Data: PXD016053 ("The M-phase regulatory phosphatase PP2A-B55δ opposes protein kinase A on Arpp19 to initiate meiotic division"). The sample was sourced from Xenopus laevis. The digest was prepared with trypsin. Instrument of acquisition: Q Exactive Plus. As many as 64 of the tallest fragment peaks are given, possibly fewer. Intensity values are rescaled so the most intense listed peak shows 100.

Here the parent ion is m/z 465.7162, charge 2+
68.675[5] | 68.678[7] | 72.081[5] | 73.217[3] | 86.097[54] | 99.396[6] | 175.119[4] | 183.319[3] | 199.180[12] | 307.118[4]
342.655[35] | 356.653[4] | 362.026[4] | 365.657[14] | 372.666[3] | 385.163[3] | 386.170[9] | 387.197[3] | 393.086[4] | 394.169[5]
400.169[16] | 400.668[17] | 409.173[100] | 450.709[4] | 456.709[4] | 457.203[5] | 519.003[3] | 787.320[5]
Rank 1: STYGLDM[+15.9949]K
Confidence: 25%
Other possibilities: something unlisted 75%
Peak identities:
b4	409.173
imm(L/I)	86.097
parent-NH3++	457.203
parent-H2O++	456.709